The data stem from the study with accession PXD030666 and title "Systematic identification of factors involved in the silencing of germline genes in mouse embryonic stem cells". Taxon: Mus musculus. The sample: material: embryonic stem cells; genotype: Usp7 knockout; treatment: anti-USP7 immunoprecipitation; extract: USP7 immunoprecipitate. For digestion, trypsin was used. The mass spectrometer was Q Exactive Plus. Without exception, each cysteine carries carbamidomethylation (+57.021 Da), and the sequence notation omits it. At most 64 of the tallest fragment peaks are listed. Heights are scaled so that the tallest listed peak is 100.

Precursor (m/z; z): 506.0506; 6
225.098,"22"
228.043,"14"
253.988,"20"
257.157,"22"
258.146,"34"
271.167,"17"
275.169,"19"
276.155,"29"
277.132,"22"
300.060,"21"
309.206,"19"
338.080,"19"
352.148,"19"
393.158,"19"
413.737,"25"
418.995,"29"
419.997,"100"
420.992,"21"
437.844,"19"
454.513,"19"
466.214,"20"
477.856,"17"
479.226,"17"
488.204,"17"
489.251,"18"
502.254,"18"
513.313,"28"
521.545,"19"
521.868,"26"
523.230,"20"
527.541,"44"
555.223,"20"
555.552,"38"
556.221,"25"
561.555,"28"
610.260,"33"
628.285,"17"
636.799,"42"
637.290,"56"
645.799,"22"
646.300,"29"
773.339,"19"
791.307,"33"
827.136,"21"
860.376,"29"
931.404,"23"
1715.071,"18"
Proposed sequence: QGHSDSHYSSHSSSNTLSSNASSAHSDEK
Match confidence: about even, 60%
Peak annotations:
- 258.146: y2-H2O
- 276.155: y2
- 466.214: y9^2
- 523.230: y10^2
- 610.260: y12^2
- 773.339: y7
- 791.307: b15-NH3^2
- 860.376: y8
- 931.404: y9